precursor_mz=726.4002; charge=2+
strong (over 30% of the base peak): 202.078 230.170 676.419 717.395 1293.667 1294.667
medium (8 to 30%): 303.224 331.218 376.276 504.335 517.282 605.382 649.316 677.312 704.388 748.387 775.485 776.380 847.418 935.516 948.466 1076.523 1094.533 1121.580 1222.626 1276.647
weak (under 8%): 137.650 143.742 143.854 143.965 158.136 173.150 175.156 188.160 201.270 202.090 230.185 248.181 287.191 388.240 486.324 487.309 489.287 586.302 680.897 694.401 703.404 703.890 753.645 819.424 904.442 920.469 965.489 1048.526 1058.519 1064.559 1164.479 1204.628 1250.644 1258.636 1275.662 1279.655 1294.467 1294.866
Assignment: (+229.16)-TGEC(+57.02)VATQK(+229.16)
Reliability: 99%
Not ruled out: none close
Monoisotopic mass: 1450.7856 Da
Protein match: Gliding motility-associated C-terminal domain-containing protein (EU348_17505, A0A411DRC3)
Explained peaks:
ion	m/z
y1	376.276
y2	504.335
y3	605.382
y4	676.419
y5	775.485
y6	935.516
y7	1064.559
y8	1121.580
b1	331.218
b2	388.240
b3	517.282
b4	677.312
b5	776.380
b6	847.418
b7	948.466
b8	1076.523
y2-H2O	486.324
y2-NH3	487.309
b8-H2O	1058.519
a1	303.224
a3	489.287
a4	649.316
a5	748.387
a6	819.424
a7	920.469
a8	1048.526
precursor-H2O++	717.395
whole tag	230.170

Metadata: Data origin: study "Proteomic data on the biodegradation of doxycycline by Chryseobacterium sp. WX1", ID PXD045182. Organism of origin: Chryseobacterium sp. P567. Conditions of this sample: strain: WX1; material: cells; time: 24 h; medium: doxycycline degradation medium. The digest was prepared with trypsin. Recorded with HCD fragmentation (instrument: Orbitrap Exploris 480).